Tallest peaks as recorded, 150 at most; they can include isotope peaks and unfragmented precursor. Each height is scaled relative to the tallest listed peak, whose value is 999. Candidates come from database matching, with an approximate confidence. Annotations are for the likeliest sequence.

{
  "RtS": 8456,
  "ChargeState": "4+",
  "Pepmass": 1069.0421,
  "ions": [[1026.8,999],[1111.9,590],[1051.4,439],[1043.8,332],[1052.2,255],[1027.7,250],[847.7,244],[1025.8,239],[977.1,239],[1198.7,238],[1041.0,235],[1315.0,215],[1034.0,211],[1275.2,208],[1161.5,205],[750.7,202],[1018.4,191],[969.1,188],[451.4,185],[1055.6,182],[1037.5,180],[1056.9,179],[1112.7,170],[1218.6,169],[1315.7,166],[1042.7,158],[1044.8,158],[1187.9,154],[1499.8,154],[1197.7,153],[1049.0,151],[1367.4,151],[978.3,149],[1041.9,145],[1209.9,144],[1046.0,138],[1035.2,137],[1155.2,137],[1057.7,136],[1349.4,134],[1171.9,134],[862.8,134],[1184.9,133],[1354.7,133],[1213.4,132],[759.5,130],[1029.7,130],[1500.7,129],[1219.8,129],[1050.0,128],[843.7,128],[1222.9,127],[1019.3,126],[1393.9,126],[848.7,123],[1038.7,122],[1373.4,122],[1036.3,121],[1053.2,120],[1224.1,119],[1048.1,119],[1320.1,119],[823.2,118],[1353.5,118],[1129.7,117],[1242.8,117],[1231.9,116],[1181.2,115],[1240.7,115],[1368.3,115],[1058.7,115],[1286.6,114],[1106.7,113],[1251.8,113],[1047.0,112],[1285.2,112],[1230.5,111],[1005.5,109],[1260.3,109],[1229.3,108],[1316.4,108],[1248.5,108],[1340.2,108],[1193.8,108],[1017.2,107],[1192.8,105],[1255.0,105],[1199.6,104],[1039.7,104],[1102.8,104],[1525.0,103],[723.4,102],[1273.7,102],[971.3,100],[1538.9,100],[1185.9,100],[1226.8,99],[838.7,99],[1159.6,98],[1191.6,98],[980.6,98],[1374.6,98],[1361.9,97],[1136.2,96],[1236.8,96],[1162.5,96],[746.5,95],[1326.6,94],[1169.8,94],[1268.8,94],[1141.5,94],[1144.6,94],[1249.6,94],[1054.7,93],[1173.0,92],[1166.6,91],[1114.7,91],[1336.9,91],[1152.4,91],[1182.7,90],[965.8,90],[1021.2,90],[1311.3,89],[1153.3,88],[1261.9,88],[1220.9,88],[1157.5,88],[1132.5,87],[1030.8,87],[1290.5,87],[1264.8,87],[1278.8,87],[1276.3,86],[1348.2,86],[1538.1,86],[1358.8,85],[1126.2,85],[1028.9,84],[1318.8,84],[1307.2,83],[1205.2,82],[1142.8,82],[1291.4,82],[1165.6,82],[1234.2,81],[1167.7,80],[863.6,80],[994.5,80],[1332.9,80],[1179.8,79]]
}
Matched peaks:
y7+: 759.5
y12+: 1315.7
y14+: 1499.8
y21++: 1111.9
y24++: 1275.2
b9+: 1240.7
y14+ isotope: 1500.7
Proposed peptides:
* [TMTpro]-LFATEATSDWLNANNVPATPVAWPSQEGQNPSLSSIR, 90%
Monoisotopic mass: 4272.1412 Da; Mass error: -0.4 ppm; Explained intensity: 7%; Source protein: Carbamoyl-phosphate synthase [ammonia], mitochondrial (CPS1, P31327); Protein positions: 1388-1424; Precursor neutral mass: 4272.139 Da; Order not shown by the fragments: L1-D9, W10-A13, N14-V16, P17-W23, P24-S25, Q26-N30, P31-R37

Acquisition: Taxon: Homo sapiens. HEK293T cells were subjected to Torin1 treatment or withdrawal of single amino acids, and newly synthesized proteins were labelled with azidohomoalanine, enriched on streptavidin and quantified by TMTpro 16plex. Trypsin digestion with RapiGest, TMTpro 16plex labelling, C18 SPE, Accucore150 column 180 min gradient, Orbitrap Fusion Lumos, MS3 TMT with real-time search. The sample: strain: HEK293T; material: cultured cells; extract: AHA-labelled newly synthesized proteins, streptavidin enrichment. Digestion enzyme: trypsin. Run on Orbitrap Fusion Lumos, fragmented with CID. Expect fragment mass errors of up to 0.5 m/z.